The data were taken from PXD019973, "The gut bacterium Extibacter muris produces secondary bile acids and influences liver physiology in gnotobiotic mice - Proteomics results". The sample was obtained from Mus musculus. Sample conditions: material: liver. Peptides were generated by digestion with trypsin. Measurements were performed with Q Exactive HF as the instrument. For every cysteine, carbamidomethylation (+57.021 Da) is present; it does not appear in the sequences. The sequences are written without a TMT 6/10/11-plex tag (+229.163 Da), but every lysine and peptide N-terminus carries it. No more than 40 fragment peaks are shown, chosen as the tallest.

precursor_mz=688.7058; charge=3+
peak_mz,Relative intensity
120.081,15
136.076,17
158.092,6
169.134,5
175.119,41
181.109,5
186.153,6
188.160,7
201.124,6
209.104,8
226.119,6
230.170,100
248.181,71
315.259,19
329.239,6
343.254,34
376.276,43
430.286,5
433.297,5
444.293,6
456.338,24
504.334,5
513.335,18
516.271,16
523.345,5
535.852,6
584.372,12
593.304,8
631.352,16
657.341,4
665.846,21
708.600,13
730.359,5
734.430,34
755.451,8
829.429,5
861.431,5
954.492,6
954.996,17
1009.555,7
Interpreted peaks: 175.119 [y(1)], 631.352 [y(7)], 1009.555 [y(10)], 665.846 [y(13)^2+], 861.431 [y(16)^2+], 343.254 [b(1)], 456.338 [b(2)], 734.430 [b(4)], 158.092 [y(1)-NH3], 315.259 [a(1)], 136.076 [Imm-Y], 230.170 [tag ion]
Candidate peptides:
  LLYDLADQLHAAVGASR plus a sodium ion in place of a proton (+21.982 Da), site not determined, tentative
Precursor neutral mass: 2063.096 Da